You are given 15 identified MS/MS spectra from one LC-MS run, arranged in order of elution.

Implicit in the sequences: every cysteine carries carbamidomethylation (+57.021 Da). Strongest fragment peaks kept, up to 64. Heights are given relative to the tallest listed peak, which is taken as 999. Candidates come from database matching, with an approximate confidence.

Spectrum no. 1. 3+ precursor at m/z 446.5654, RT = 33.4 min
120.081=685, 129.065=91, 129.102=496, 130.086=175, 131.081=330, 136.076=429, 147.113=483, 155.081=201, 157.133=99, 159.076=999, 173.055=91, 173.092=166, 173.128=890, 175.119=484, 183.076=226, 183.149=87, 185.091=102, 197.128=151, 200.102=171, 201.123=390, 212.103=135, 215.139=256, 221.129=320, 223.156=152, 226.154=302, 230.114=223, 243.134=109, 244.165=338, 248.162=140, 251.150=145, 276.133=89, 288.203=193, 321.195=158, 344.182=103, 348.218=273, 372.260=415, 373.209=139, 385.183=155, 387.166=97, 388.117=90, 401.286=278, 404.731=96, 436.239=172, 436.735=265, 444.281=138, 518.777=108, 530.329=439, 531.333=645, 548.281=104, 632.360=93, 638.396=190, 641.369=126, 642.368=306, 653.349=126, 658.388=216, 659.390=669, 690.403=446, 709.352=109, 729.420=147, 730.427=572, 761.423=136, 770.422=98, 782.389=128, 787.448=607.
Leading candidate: EATFQM[Oxidation]ELPKK (prob. 90%)
PTMs: oxidation on M6
Chemical formula: C59H96N14O19S
Explained intensity: 20%
Measured neutral mass: 1336.674 Da
Order not shown by the fragments: E1-T3, F4-Q5, M6-L8, P9-K10
Peak assignments: y1 +K = 147.113, y3 +PK = 372.260, y6 +M[Oxidation]EL = 761.423, y8^2 +FQ = 518.777, y1-H2O = 129.102, y1-NH3 = 130.086, y7-H2O^2 = 436.239, y7-NH3^2 = 436.735, b2-H2O = 183.076, a2 = 173.092, immonium F = 120.081

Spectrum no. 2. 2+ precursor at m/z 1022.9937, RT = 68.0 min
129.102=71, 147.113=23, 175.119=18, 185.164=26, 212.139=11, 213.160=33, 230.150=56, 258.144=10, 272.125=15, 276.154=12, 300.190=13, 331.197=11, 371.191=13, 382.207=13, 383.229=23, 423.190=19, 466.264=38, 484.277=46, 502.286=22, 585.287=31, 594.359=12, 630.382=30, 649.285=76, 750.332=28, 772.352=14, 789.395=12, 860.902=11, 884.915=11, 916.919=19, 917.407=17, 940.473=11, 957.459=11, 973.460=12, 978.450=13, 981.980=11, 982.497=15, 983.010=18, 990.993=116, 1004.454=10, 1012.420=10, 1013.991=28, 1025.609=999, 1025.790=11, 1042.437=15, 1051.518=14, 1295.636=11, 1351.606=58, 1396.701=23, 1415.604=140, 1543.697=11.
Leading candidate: VLSTTKPFEYETPEM[Oxidation]EK (prob. 99%)
PTMs: oxidation on M15
Chemical formula: C91H141N19O32S
Explained intensity: 40%
Measured neutral mass: 2043.973 Da
Order not shown by the fragments: P7-E9, Y10-E11, P13-E14
Peak assignments: y1 +K = 147.113, y2 +E = 276.154, y3 +M[Oxidation] = 423.190, y5 +PE = 649.285, y6 +T = 750.332, y8 +YE = 1042.437, y11 +PFE = 1415.604, y12 +K = 1543.697, y12^2 = 772.352, y15^2 +STT = 916.919, y16^2 +L = 973.460, b2 +VL = 213.160, b3 +S = 300.190, b5 +TT = 502.286, b6 +K = 630.382, b12 = 1396.701, y1-H2O = 129.102, y2-H2O = 258.144, y5-CH4SO = 585.287, y11-CH4SO = 1351.606, y15-CH4SO^2 = 884.915, b4-H2O = 383.229, b5-H2O = 484.277, a2 = 185.164, prec-CH4SO^2 = 990.993, prec-H2O^2 = 1013.991, internal-TTK = 331.197

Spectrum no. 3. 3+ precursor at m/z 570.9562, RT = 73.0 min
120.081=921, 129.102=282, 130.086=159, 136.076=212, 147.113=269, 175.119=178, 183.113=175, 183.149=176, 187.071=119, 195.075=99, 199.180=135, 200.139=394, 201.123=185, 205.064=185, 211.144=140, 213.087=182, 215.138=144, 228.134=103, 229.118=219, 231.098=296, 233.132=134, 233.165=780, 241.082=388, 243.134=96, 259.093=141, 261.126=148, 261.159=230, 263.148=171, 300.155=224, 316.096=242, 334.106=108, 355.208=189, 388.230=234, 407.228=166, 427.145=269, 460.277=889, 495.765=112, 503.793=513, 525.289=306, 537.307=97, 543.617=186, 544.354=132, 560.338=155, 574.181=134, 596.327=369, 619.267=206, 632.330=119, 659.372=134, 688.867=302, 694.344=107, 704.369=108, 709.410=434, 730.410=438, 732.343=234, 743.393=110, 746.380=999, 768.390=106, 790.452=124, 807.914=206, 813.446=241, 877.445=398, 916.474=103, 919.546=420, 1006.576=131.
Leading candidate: EEEGM[Oxidation]LSPILAHGGVR (prob. 99%)
PTMs: oxidation on M5
Chemical formula: C72H119N21O25S
Explained intensity: 35%
Measured neutral mass: 1709.847 Da
Order not shown by the fragments: E3-M5, P8-I9, G13-V15
Peak assignments: y1 +R = 175.119, y4 +GGV = 388.230, y5 +H = 525.289, y5^2 = 263.148, y6 +A = 596.327, y7 +L = 709.410, y7^2 = 355.208, y9 +PI = 919.546, y9^2 = 460.277, y10 +S = 1006.576, y10^2 = 503.793, y11^2 +L = 560.338, b2 +EE = 259.093, b2-H2O = 241.082, b4-H2O = 427.145, b5-H2O = 574.181, a2 = 231.098, internal-EGM[Oxidation]-H2O = 316.096, internal-EGM[Oxidation] = 334.106

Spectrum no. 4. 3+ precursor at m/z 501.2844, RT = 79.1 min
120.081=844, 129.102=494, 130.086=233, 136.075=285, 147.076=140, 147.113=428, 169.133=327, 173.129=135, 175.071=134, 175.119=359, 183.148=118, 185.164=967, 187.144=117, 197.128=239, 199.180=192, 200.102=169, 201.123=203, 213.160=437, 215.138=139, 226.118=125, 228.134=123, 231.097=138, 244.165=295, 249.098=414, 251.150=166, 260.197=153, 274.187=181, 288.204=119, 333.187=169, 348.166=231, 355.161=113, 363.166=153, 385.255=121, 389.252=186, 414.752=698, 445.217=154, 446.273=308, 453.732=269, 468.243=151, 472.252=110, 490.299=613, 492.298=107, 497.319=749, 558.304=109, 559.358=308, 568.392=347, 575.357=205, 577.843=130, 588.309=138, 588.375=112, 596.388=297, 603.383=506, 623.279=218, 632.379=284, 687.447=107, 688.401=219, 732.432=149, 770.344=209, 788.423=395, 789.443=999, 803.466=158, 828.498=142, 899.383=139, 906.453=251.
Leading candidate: [Gln->pyro-Glu]-QHVPLEQVEALKK (prob. 90%)
PTMs: cyclisation to pyroglutamate on the N-terminus
Chemical formula: C68H112N18O20
Explained intensity: 14%
Measured neutral mass: 1500.831 Da
Order not shown by the fragments: Q1-H2, E6-Q7, E9-K12
Peak assignments: y1 +K = 147.113, y5 = 588.375, y6 +V = 687.447, y10^2 = 577.843, b2 +[Gln->pyro-Glu]-QH = 249.098, b3 +V = 348.166, b4 +P = 445.217, b5 +L = 558.304, y1-H2O = 129.102, y1-NH3 = 130.086
Apparently also in the isolation window: LHEENFEITTLR (3+, m/z 501.26): y1 = 175.119, b2 = 251.150, y2 = 288.204, y3 = 389.252, y4 = 490.299, y5 = 603.383, b5 = 623.279, b6 = 770.344, b7 = 899.383

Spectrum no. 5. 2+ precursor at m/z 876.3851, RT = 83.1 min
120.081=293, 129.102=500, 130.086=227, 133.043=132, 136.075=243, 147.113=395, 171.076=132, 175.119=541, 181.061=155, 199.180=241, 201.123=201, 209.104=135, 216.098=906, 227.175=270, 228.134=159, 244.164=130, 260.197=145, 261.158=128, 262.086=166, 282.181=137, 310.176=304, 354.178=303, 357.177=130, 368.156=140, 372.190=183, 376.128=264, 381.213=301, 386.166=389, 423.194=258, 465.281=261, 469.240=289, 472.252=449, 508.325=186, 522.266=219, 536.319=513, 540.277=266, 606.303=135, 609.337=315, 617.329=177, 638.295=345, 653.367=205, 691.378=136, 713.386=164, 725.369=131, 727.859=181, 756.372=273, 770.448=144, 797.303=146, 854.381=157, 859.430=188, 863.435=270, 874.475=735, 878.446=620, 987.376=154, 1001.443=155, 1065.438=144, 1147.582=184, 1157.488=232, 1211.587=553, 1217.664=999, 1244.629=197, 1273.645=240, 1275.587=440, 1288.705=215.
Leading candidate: SQCTPLFM[Oxidation]NAYTM[Oxidation]R (prob. 90%)
PTMs: oxidation on M8 and oxidation on M13
Chemical formula: C73H114N20O24S3
Explained intensity: 24%
Measured neutral mass: 1750.756 Da
Order not shown by the fragments: S1-Q2, P5-M13
Peak assignments: y1 +R = 175.119, y10 = 1275.587, y10^2 = 638.295, b2 +SQ = 216.098, b3 +C = 376.128, y4-CH4SO = 522.266, y7-CH4SO = 854.381, y8-CH4SO = 1001.443, y10-CH4SO = 1211.587, immonium F = 120.081, immonium C(cam) = 133.043, immonium Y = 136.075

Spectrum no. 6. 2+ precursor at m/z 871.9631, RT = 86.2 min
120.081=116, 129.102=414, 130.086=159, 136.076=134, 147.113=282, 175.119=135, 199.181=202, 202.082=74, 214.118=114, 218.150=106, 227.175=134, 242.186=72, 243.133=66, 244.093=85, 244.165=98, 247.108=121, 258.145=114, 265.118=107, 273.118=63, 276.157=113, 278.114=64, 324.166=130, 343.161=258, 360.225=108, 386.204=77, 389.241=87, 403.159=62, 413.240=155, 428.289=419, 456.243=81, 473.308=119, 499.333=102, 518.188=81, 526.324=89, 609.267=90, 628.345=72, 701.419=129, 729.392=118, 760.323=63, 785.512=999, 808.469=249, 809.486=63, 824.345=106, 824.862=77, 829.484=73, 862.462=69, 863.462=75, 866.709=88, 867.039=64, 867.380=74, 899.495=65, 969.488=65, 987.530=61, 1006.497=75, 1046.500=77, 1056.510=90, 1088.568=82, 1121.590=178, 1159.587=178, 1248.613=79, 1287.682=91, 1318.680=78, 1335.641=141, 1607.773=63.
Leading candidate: VNELKLDDNEALIEK (prob. 99%)
PTMs: none
Chemical formula: C75H127N19O28
Explained intensity: 25%
Measured neutral mass: 1741.912 Da
Order not shown by the fragments: V1-N2, D7-L12
Peak assignments: y1 +K = 147.113, y2 +E = 276.157, y3 +I = 389.241, y9 = 1046.500, y10 +L = 1159.587, y11 +K = 1287.682, b2 +VN = 214.118, b3 +E = 343.161, b4 +L = 456.243, y1-H2O = 129.102, y1-NH3 = 130.086, y2-H2O = 258.145, prec-NH3^2 = 863.462

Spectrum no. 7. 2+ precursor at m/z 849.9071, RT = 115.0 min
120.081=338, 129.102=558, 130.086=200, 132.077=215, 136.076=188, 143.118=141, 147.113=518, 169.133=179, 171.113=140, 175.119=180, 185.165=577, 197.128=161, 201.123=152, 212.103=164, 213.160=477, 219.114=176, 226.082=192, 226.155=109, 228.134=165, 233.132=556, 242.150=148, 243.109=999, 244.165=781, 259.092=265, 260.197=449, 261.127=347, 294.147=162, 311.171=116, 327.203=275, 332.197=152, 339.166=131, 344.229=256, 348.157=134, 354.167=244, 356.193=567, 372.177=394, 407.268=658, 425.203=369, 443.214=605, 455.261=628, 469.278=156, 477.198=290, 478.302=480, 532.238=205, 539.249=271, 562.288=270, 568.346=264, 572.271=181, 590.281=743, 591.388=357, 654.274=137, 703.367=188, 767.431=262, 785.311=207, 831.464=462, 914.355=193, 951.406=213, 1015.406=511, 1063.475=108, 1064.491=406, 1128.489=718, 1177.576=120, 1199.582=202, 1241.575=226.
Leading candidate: M[Oxidation]LSENFM[Oxidation]SLQEIPK (prob. 90%)
PTMs: oxidation on M1 and oxidation on M7
Chemical formula: C73H119N17O25S2
Explained intensity: 20%
Measured neutral mass: 1697.800 Da
Order not shown by the fragments: M1-L2, N5-I12
Peak assignments: y1 +K = 147.113, y2 +P = 244.165, b2 +M[Oxidation]L = 261.127, b3 +S = 348.157, b4 +E = 477.198, y1-H2O = 129.102, y1-NH3 = 130.086, y2-H2O = 226.155, b2-CH4SO = 197.128, a2 = 233.132, immonium F = 120.081

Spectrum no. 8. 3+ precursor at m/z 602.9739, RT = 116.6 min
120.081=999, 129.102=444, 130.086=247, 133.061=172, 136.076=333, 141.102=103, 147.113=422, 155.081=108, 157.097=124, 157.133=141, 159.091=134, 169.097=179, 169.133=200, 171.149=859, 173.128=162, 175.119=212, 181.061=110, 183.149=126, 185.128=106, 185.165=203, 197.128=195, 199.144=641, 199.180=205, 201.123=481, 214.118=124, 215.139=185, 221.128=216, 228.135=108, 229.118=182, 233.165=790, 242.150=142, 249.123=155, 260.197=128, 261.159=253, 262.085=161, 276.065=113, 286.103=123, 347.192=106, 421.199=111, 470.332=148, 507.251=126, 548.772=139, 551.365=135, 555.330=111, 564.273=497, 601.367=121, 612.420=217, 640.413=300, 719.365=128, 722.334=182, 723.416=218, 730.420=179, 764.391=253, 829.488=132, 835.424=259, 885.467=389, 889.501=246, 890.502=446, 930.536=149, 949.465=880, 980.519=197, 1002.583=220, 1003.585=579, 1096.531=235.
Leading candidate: NM[Oxidation]PGLSAATLASLGGTSSR (prob. 90%)
PTMs: oxidation on M2
Chemical formula: C73H127N23O28S
Explained intensity: 9%
Measured neutral mass: 1805.900 Da
Order not shown by the fragments: N1-M2, P3-L10, S12-L13, G15-S18
Peak assignments: y1 +R = 175.119, y5 = 507.251, y6 +G = 564.273, y8 +SL = 764.391, y9 +A = 835.424, b2 +NM[Oxidation] = 262.085

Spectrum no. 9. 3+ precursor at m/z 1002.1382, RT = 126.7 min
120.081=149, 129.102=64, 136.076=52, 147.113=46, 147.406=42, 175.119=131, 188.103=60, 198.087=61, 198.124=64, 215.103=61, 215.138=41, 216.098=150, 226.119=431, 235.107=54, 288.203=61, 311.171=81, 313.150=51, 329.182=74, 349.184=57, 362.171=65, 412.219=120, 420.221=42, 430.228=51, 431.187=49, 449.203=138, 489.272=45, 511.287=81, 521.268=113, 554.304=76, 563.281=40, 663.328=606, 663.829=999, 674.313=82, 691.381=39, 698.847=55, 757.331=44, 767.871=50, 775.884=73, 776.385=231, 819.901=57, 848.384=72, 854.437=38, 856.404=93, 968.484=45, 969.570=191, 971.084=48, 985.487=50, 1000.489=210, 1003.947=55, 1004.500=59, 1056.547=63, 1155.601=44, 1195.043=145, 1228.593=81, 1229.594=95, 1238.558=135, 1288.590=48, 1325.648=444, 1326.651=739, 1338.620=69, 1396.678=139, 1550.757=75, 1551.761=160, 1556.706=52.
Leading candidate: NTITVSPFSGESDICPQDSSTNIHELR (prob. 90%)
PTMs: only the fixed ones
Chemical formula: C125H198N36O48S
Explained intensity: 23%
Measured neutral mass: 3003.393 Da
Order not shown by the fragments: N1-T2, P7-G10, E11-I14, P16-D18, S19-I23, H24-E25
Peak assignments: y1 +R = 175.119, y2 +L = 288.203, y4 +HE = 554.304, y9 = 1056.547, y12 +PQD = 1396.678, y12^2 = 698.847, y13 +C = 1556.706, y21^2 = 1195.043, y22^2 +S = 1238.558, y24^2 +TV = 1338.620, b2 +NT = 216.098, b3 +I = 329.182, b4 +T = 430.228, b10 = 1004.500, b2-H2O = 198.087, b3-H2O = 311.171, b4-H2O = 412.219, b5-H2O = 511.287, a2 = 188.103, immonium F = 120.081

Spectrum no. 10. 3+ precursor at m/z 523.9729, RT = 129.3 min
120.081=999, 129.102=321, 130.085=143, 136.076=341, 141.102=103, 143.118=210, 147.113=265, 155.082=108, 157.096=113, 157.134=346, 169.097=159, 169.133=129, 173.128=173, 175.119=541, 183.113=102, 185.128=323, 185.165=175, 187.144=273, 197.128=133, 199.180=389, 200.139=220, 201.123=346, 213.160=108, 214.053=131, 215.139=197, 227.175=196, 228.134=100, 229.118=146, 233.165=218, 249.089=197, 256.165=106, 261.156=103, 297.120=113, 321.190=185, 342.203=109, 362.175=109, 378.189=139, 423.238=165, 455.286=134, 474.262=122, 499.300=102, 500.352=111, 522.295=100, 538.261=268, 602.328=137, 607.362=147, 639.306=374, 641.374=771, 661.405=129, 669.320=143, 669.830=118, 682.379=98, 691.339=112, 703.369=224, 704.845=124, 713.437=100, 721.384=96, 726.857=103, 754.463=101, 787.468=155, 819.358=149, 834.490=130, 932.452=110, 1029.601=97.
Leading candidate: TM[Oxidation]LLLDILPSRGPK (prob. 90%)
PTMs: oxidation on M2
Chemical formula: C70H124N18O20S
Explained intensity: 19%
Measured neutral mass: 1568.897 Da
Order not shown by the fragments: T1-M2, L4-D6, P9-P13
Peak assignments: y1 +K = 147.113, y6 = 641.374, y6^2 = 321.190, y7 +L = 754.463, b2 +TM[Oxidation] = 249.089, b3 +L = 362.175, b6 +LLD = 703.369, y1-H2O = 129.102, y1-NH3 = 130.085

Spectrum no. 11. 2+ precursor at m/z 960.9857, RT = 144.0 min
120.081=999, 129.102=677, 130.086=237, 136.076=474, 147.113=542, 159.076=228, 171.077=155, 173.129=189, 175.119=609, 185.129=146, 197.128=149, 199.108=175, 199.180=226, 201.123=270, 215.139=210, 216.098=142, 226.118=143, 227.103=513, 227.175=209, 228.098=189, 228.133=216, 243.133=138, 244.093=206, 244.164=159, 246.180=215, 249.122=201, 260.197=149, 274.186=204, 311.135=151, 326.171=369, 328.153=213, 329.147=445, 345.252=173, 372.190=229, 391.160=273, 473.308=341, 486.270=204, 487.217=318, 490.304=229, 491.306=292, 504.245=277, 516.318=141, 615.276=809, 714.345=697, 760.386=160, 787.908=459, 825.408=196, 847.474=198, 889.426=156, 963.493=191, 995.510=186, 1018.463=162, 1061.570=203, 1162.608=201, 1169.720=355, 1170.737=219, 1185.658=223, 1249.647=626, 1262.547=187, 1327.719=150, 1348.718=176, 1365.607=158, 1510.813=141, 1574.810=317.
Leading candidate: TGSTPEVSTVDAM[Oxidation]LDLIR (prob. 99%)
PTMs: oxidation on M13
Chemical formula: C80H137N21O31S
Explained intensity: 25%
Measured neutral mass: 1919.957 Da
Order not shown by the fragments: T1-G2, S3-T4, P5-E6, V10-D11, A12-L14, D15-I17
Peak assignments: y1 +R = 175.119, y4 +DLI = 516.318, y7 +AM[Oxidation]L = 847.474, y9 +VD = 1061.570, y10 +T = 1162.608, y11 +S = 1249.647, y12 +V = 1348.718, y14 +PE = 1574.810, y14^2 = 787.908, b2 +TG = 159.076, y14-CH4SO = 1510.813, b3-H2O = 228.098, b4-H2O = 329.147, internal-PEV = 326.171, internal-TPE = 328.153

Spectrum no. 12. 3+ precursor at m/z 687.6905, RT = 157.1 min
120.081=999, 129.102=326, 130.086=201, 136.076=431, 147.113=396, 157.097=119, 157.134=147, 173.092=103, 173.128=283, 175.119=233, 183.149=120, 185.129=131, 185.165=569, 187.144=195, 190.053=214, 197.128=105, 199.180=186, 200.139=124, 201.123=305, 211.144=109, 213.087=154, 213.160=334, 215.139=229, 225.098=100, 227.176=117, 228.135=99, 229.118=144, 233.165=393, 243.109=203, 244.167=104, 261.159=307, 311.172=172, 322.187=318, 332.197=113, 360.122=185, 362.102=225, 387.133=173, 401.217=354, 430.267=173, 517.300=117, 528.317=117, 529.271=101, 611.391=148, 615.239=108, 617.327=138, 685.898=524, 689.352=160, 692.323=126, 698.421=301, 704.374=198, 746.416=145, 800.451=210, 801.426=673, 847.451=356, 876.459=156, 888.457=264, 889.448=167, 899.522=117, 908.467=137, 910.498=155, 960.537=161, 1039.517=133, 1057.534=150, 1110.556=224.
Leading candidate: EQM[Oxidation]IDLQNLLTTQSPSVK (prob. 90%)
PTMs: oxidation on M3
Chemical formula: C87H149N23O32S
Explained intensity: 14%
Measured neutral mass: 2060.050 Da
Order not shown by the fragments: E1-L9, T11-Q13, P15-V17
Peak assignments: y1 +K = 147.113, y4 +PSV = 430.267, y5 +S = 517.300, y8 +TTQ = 847.451, y9 +L = 960.537, y1-H2O = 129.102, y1-NH3 = 130.086, b3-H2O = 387.133, b5-H2O = 615.239

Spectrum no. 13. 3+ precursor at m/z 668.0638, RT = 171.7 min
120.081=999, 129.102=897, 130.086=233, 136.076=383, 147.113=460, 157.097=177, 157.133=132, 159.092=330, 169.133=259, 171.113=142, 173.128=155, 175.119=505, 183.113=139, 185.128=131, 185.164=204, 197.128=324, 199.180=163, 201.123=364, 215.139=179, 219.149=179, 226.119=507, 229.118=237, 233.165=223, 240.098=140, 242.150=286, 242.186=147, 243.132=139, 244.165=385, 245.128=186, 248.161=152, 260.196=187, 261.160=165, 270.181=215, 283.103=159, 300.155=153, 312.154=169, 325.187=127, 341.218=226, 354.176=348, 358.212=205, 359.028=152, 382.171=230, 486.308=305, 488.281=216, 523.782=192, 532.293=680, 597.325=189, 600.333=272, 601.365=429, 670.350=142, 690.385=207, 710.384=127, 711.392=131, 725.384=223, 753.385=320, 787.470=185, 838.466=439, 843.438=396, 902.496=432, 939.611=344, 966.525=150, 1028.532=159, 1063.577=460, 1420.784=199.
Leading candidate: VGIALKPFLPQLQTTFTK (prob. 99%)
PTMs: none
Chemical formula: C96H156N22O24
Explained intensity: 42%
Measured neutral mass: 2001.170 Da
Order not shown by the fragments: V1-G2, L5-K6, P7-L9, T14-F16
Peak assignments: y1 +K = 147.113, y2 +T = 248.161, y5 +TTF = 597.325, y6 +Q = 725.384, y7 +L = 838.466, y8 +Q = 966.525, y9 +P = 1063.577, y9^2 = 532.293, y12 +PFL = 1420.784, b2 +VG = 157.097, b3 +I = 270.181, b4 +A = 341.218, b9 = 939.611, y1-NH3 = 130.086, y9-NH3^2 = 523.782, a2 = 129.102, a3 = 242.186, internal-GIA = 242.150, internal-PFL = 358.212, internal-LKPF = 486.308, immonium F = 120.081

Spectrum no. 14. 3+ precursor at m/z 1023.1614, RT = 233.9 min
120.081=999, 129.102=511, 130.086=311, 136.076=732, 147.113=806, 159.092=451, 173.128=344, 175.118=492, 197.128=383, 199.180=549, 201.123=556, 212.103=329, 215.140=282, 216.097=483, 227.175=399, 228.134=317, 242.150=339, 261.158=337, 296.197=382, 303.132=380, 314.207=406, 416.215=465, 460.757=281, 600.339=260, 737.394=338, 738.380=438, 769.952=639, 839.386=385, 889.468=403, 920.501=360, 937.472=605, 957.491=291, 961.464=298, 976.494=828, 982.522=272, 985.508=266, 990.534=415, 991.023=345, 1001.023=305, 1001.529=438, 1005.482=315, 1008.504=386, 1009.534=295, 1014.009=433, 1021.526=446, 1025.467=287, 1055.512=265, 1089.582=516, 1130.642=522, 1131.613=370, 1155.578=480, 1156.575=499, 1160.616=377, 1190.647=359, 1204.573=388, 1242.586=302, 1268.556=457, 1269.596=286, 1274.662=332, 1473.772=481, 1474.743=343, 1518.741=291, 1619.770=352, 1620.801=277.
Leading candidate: STNLLAAETASLEEQLQGWGEVM[Oxidation]LM[Oxidation]ADK (prob. 90%)
PTMs: oxidation on M23 and oxidation on M25
Chemical formula: C130H211N33O48S2
Explained intensity: 24%
Measured neutral mass: 3066.462 Da
Order not shown by the fragments: S1-N3, L5-A6, A7-Q17, G18-W19, G20-E21, V22-D27
Peak assignments: y1 +K = 147.113, y7 = 839.386, y9 +GE = 1025.467, y11 +GW = 1268.556, b3 +STN = 303.132, b4 +L = 416.215, b6 +LA = 600.339, y1-H2O = 129.102, y1-NH3 = 130.086, y9-CH4SO = 961.464, y11-CH4SO = 1204.573, y14-H2O = 1619.770, b12-NH3 = 1155.578, immonium W = 159.092, b12-NH3 M+1 = 1156.575

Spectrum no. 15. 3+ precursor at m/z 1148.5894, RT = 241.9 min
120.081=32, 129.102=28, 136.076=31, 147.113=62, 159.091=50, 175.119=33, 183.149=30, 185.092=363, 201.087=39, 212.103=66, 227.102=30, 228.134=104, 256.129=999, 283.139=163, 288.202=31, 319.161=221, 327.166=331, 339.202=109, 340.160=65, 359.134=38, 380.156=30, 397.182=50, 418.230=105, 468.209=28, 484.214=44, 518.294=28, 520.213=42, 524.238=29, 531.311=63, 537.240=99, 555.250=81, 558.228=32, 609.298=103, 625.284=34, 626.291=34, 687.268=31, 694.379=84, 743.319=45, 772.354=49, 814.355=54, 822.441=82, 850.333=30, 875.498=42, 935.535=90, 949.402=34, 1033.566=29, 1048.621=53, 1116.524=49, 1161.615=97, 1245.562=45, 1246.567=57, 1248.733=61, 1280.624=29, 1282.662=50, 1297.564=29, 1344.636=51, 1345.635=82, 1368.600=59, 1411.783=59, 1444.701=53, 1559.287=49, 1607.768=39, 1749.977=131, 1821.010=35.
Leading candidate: [Acetyl]-AAAAPNAGGSAPETAGSAEAPLQYSLLLQYLVGDK (prob. 90%)
PTMs: acetylation on the N-terminus
Chemical formula: C152H239N39O52
Explained intensity: 67%
Measured neutral mass: 3442.746 Da
Order not shown by the fragments: A1-A2, P5-A7, G8-E19, P21-Q23, Y24-L28, G33-D34
Peak assignments: y1 +K = 147.113, y3 +GD = 319.161, y4 +V = 418.230, y5 +L = 531.311, y6 +Y = 694.379, y7 +Q = 822.441, y12 = 1411.783, y15 +PLQ = 1749.977, y15^2 = 875.498, y16 +A = 1821.010, y31^2 = 1559.287, b2 +[Acetyl]-AA = 185.092, b3 +A = 256.129, b4 +A = 327.166, b7 +PNA = 609.298, y1-H2O = 129.102, a3 = 228.134, internal-AE = 201.087, internal-PN = 212.103, internal-PE = 227.102, internal-APN = 283.139, internal-PLQ = 339.202, internal-PNAG = 340.160, internal-PNAGG = 397.182, internal-PNAGGS = 484.214, internal-LLQY = 518.294, immonium Y = 136.076

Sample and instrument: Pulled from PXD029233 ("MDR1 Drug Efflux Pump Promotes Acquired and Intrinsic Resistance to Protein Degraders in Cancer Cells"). Species sampled: Homo sapiens. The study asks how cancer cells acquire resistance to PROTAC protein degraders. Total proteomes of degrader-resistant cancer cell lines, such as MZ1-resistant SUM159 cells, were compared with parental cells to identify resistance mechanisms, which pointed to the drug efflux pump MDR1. Sample details: strain: SUM159; material: cancer cells; resistance: MZ1-resistant; extract: total proteome. Digestion protease: trypsin. Fragmentation method: HCD.